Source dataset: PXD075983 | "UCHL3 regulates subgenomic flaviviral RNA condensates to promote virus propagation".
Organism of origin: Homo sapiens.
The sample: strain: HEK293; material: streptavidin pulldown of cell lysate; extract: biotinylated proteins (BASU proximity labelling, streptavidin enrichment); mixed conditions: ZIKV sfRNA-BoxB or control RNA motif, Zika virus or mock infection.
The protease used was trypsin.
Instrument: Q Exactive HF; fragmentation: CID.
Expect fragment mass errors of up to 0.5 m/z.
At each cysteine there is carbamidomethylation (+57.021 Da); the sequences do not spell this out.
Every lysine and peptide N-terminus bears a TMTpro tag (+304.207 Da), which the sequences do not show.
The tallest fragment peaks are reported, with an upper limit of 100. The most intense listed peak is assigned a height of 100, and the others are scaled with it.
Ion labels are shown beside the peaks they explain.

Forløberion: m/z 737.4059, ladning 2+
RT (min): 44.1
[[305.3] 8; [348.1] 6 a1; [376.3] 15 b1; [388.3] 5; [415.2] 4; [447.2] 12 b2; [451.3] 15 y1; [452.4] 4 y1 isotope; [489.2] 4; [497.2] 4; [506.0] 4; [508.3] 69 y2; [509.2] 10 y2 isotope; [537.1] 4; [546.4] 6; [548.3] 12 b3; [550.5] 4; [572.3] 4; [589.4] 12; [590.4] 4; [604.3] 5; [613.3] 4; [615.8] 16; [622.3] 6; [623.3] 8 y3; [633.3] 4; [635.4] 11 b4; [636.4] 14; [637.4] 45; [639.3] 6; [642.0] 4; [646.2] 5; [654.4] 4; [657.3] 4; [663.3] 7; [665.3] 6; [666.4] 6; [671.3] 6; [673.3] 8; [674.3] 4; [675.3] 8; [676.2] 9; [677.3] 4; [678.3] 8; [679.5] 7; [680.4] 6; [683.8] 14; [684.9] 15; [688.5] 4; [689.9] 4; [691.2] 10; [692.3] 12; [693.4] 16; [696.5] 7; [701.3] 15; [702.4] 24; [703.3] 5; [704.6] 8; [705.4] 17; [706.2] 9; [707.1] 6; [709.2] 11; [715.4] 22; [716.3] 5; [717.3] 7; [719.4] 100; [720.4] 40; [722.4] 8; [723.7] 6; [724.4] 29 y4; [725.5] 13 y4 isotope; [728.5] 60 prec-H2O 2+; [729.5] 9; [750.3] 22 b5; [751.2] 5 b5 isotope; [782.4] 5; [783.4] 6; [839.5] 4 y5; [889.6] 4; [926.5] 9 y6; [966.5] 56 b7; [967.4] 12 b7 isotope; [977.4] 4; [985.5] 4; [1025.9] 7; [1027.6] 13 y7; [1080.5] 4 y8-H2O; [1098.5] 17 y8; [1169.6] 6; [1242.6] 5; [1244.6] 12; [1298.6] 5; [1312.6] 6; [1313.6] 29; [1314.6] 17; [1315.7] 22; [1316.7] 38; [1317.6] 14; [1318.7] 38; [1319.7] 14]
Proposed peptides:
  AATSDTDGK	confident, 99%
Mass error: +0.3 ppm
Intensity explained: 32%
Cleavages seen: 8 of 8
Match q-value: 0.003
From protein: Serine/threonine-protein phosphatase 6 regulatory ankyrin repeat subunit A (ANKRD28, O15084)
Residues: 478-486
Protein's organism: Homo sapiens
Precursor neutral mass: 1472.797 Da
Peptide ends: one end was not made by the enzyme